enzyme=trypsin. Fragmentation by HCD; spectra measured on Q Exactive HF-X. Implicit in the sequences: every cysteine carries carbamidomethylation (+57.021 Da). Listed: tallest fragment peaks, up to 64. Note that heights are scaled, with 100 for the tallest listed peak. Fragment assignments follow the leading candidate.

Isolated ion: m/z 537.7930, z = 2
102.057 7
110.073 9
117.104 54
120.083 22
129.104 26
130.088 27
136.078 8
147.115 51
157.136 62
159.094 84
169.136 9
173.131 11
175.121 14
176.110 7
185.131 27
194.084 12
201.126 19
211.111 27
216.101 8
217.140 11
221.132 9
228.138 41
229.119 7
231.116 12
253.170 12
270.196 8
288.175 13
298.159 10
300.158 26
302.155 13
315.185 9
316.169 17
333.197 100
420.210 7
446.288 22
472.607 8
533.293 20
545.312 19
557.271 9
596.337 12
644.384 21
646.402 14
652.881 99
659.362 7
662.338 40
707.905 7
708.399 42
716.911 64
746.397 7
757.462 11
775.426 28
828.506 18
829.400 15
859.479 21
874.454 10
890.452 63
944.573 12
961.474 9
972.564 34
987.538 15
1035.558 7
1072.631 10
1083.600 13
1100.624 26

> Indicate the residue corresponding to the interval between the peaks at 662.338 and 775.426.
A gap of 113.088 fits leucine or isoleucine (L/I), residue mass 113.084.

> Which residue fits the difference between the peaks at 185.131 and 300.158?
The observed gap, 115.027, agrees with the residue mass of aspartate (D), 115.027.

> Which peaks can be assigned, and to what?
y1 at 175.121 | y4 at 533.293 | y5 at 662.338 | y6 at 775.426 | y7 at 890.452 | b2 at 185.131 | b3 at 300.158 | y2-H2O at 270.196 | a2 at 157.136 | imm(E) at 102.057

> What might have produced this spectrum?
ALDIEMNLR
ID confidence: firm, 99%
Alternative assignments: nothing close

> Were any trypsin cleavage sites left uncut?
Missed cleavages: none.

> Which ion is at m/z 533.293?
What appears at m/z 533.293 is y4, namely the last 4 residues (MNLR), charge 1+.

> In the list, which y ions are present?
y1, y4, y5, y6 and y7.